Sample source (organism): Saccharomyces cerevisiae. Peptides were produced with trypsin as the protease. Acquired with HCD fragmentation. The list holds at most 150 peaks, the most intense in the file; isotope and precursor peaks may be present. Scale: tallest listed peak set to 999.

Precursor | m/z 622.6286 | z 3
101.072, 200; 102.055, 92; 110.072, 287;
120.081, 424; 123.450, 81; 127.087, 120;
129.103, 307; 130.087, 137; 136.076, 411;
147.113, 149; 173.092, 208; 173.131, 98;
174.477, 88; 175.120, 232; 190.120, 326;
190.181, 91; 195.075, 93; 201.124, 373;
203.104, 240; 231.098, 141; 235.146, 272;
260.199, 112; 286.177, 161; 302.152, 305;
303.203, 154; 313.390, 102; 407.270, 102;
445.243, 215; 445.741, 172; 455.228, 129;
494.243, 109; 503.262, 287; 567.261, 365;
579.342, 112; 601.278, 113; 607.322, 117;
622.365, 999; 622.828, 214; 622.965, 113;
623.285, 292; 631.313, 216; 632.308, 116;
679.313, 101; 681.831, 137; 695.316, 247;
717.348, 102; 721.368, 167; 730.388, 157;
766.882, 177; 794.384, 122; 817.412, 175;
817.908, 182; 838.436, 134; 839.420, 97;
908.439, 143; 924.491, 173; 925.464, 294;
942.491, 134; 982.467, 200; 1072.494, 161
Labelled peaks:
  101.072 imm(Q)
  110.072 imm(H)
  120.081 imm(F)
  175.120 y1
  201.124 a2
  494.243 b4
  503.262 y5-CH4SO
  567.261 y5
  607.322 b5
  695.316 y6
  721.368 b6
  730.388 y7-CH4SO
  794.384 y7
  908.439 b8-NH3
  925.464 b8
  1072.494 b9
Best match: DLQHINFGM(+15.99)VQGM(+15.99)STR [99%]
Chemical formula: C77H124N24O26S2
Calculated monoisotopic mass: 1864.8560 Da
Mass error: +4.3 ppm
Cleavages seen: 8 of 15
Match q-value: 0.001
Source protein: Arginine--tRNA ligase, mitochondrial (MSR1, P38714)
Residues: 432-447
Species: Saccharomyces cerevisiae
Measured neutral mass: 1864.864 Da